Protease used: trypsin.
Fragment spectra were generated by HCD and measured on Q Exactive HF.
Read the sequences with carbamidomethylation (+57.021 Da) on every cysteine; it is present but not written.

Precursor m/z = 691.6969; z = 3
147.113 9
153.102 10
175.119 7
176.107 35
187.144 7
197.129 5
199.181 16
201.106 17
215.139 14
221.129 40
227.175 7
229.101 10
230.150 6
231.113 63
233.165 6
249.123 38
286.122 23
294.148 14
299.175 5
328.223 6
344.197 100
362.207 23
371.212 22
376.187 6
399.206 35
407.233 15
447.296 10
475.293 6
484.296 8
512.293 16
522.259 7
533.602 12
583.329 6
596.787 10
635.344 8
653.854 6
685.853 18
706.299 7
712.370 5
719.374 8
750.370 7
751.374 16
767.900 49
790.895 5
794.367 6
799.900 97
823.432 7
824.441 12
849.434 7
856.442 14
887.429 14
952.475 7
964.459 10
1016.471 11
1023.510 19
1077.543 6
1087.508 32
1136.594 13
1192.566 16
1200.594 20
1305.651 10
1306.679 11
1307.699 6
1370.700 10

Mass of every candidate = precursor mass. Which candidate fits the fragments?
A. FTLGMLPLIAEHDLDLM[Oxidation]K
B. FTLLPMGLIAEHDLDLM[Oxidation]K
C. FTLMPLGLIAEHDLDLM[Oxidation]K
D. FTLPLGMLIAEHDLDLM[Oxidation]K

B
Matching the b and y ions to the spectrum gives 13 for A, 18 for B, 15 for C and 14 for D.

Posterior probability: 99%
Interpreted peaks:
ion	m/z
y1	147.113
y2	294.148
y3	407.233
y4	522.259
y5	635.344
y6	750.370
y7	887.429
y8	1016.471
y9	1087.508
y10	1200.594
y12	1370.700
y12++	685.853
y13++	751.374
y14++	799.900
y15++	856.442
b2	249.123
b3	362.207
b4	475.293
y2-CH4SO	230.150
y7-CH4SO	823.432
y8-CH4SO	952.475
y9-CH4SO	1023.510
y10-CH4SO	1136.594
y12-CH4SO++	653.854
y13-CH4SO++	719.374
y14-CH4SO++	767.900
y14-H2O++	790.895
y15-CH4SO++	824.441
b2-H2O	231.113
b3-H2O	344.197
a2	221.129
a4	447.296
TL-CO internal	187.144
TL-H2O internal	197.129
LL-CO internal	199.181
PM-CO internal	201.106
TL internal	215.139
LL internal	227.175
PM internal	229.101
PMG internal	286.122
TLL internal	328.223
LPMG internal	399.206
PMGLI internal	512.293
PMGLIA internal	583.329